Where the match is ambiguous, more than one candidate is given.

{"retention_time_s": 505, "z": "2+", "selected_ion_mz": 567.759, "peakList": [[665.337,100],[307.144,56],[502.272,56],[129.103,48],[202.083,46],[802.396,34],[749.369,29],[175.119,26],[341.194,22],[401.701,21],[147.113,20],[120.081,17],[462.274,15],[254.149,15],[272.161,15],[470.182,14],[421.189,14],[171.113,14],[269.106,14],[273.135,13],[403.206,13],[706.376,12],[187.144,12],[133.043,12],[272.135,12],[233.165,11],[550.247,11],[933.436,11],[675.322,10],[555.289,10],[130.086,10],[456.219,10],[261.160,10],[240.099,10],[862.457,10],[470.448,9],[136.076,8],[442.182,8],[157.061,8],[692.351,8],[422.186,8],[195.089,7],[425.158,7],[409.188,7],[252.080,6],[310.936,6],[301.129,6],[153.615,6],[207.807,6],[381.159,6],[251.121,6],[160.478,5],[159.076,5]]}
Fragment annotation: 665.337 (y5+), 502.272 (y4+), 202.083 (b2+), 802.396 (y6+), 175.119 (y1+), 401.701 (y6++), 470.182 (b4+), 403.206 (y3+), 272.135 (y2-NH3+), 933.436 (y7+), 136.076 (imm. Y)
Candidate sequences:
- SNMHYVNNR	0.99
Modifications: none
Calculated monoisotopic mass: 1133.5036 Da
Matched intensity: 39%
Bond coverage: 6 of 8
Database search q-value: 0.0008
Measured neutral mass: 1133.503 Da
Residues whose order the peaks leave open: S1-N2

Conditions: A chain-elongating enrichment culture dominated by Clostridium kluyveri was grown in batch bioreactors with ethanol as the only substrate (or with added acetate or butyrate) to test whether the catabolic stoichiometry shifts, for example to direct ethanol-to-hexanoate conversion. Whole-cell shotgun proteomics compared biomass from the inoculum with samples taken at the start of later metabolic phases of the ethanol-only batch, each injected in technical replicate. Sample details: organism: Clostridium kluyveri-dominated enrichment culture; material: cell pellet; medium: mineral medium. The proteins underwent trypsin digestion. For these measurements the instrument was Q Exactive and fragmentation was done by HCD.